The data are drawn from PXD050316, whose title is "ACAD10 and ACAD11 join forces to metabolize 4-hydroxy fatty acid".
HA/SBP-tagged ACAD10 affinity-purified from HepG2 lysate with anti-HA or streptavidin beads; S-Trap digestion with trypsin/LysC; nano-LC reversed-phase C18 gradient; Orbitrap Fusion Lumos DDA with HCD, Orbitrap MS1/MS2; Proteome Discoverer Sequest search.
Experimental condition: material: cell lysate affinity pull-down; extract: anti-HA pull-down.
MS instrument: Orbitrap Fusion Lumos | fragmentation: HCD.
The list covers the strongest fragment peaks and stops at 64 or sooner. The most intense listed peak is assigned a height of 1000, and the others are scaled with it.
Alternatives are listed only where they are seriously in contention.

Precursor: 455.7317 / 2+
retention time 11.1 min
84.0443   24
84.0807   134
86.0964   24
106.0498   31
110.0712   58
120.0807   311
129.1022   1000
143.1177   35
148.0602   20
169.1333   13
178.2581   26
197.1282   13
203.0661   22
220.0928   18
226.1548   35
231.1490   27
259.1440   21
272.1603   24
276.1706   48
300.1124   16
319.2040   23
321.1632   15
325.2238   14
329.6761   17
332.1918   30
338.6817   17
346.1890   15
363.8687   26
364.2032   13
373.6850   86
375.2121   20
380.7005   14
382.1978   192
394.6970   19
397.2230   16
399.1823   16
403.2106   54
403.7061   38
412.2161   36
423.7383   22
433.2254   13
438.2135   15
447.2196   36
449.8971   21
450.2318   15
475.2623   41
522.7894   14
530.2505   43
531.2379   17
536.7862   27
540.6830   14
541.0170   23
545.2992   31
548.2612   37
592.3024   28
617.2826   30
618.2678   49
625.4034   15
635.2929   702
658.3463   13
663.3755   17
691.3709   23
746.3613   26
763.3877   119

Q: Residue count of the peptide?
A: A total of 7 residues.

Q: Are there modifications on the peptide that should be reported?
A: Yes, it carries carbamidomethylation on C3.

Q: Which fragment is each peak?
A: 106.05 [y1 +S], 220.09 [y2 +N], 475.26 [y4 +RV], 635.29 [y5 +C[Carbamidomethyl]], 763.39 [y6 +K], 382.20 [y6 2+], 276.17 [b2 +FK], 592.30 [b4 +C[Carbamidomethyl]R], 691.37 [b5 +V], 346.19 [b5 2+], 403.21 [b6 2+ +N], 203.07 [y2-NH3], 617.28 [y5-H2O], 618.27 [y5-NH3], 746.36 [y6-NH3], 373.69 [y6-NH3 2+], 259.14 [b2-NH3], 394.70 [b6-NH3 2+], 663.38 [a5], 447.22 [precursor-NH3 2+], 530.25 [int C[Carbamidomethyl]RVN], 84.08 [K-NH3 immonium], 120.08 [F immonium]

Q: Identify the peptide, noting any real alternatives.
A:
- FKC[Carbamidomethyl]RVNS (confidence 99%)

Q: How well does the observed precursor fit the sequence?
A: The calculated m/z equals 455.7318; accordingly, the error equals -0.2 ppm.